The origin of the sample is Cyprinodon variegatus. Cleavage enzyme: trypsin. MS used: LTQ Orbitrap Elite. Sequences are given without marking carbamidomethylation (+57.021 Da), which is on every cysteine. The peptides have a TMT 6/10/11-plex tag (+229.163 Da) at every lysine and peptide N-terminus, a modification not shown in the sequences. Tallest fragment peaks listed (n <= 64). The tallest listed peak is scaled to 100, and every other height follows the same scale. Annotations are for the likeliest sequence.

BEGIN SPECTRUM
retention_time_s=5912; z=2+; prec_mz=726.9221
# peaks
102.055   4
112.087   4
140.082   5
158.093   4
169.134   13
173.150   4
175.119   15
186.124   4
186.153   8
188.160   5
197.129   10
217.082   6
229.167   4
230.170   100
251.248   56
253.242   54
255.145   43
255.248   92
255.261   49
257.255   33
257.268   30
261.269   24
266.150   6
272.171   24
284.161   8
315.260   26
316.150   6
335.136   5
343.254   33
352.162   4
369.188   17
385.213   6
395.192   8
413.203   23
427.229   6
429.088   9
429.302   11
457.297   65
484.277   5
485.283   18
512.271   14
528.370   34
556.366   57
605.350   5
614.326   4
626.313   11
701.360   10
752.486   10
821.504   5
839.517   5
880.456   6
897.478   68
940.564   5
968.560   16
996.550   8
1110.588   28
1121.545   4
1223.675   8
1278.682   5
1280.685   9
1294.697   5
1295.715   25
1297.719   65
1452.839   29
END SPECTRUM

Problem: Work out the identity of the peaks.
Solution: [(175.12, "y1 +R"), (272.17, "y2 +P"), (485.28, "y4 +VN"), (614.33, "y5 +E"), (701.36, "y6 +S"), (897.48, "y8 +PV"), (996.55, "y9 +V"), (1110.59, "y10 +N"), (343.25, "b1 +L"), (457.30, "b2 +N"), (556.37, "b3 +V"), (752.49, "b5 +PV"), (839.52, "b6 +S"), (968.56, "b7 +E"), (158.09, "y1-NH3"), (255.15, "y2-NH3"), (369.19, "y3-NH3"), (880.46, "y8-NH3"), (821.50, "b6-H2O"), (315.26, "a1"), (429.30, "a2"), (528.37, "a3"), (940.56, "a7"), (1452.84, "parent"), (266.15, "PVS-H2O internal"), (284.16, "PVS internal"), (316.15, "VSE internal"), (413.20, "PVSE internal"), (512.27, "PVSEV internal"), (626.31, "PVSEVN internal"), (102.06, "immonium E"), (112.09, "immonium R-NH3"), (230.17, "cleaved tag")]

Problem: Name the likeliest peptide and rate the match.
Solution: LNVPVSEVNPR
Conf.: confident

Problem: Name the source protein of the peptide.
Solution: Sodium/potassium-transporting ATPase subunit alpha (A0A3Q2FU86), residues 553 to 563.

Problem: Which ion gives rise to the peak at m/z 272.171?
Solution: m/z 272.171 = y2; the last 2 residues (PR), charge 1+.

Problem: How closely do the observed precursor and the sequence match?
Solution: Since the calculated m/z is 726.9222, the error works out to -0.2 ppm.

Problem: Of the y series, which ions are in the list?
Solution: y1, y2, y4, y5, y6, y8, y9 and y10.